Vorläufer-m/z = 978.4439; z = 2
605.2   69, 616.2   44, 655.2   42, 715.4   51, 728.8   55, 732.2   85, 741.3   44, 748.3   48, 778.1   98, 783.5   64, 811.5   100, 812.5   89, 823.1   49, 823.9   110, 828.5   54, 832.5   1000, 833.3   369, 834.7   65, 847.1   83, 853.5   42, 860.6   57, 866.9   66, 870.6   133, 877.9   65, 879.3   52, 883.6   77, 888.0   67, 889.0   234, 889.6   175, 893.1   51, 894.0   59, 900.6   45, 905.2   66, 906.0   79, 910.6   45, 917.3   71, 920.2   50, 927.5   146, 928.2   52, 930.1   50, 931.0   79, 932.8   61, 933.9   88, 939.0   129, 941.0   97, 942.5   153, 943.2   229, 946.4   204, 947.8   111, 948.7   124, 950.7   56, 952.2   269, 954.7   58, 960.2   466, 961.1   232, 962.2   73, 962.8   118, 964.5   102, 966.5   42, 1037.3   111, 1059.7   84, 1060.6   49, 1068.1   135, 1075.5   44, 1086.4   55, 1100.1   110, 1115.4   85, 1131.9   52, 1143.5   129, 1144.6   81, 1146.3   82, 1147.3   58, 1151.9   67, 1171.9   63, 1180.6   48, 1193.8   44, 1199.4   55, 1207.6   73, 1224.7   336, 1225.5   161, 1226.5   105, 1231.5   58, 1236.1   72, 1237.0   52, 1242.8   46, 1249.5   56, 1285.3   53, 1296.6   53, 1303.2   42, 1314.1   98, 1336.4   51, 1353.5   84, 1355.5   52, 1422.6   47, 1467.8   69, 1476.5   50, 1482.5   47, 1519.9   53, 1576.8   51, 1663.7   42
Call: YEPVNEPSLDNC(cam)YISR
Certainty: 90%
PTMs: carbamidomethylation on C12
Monoisotopic mass: 1954.8731 Da
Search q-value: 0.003
Precursor neutral mass: 1954.873 Da
Fragment ions:
ion	m/z
y7	927.5
y10	1224.7
y11	1353.5
y12	1467.8
y14	1663.7
y14^2+	832.5
b6	732.2
y10-NH3	1207.6
b6-NH3	715.4
b7-H2O	811.5

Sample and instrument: Sample from Ceratopteris richardii. Experimental condition: run type: fraction series; material: frond extract; extract: native extract, size exclusion chromatography. Cleavage enzyme: trypsin. Measured on Orbitrap Fusion. Expect fragment mass errors of up to 0.5 m/z.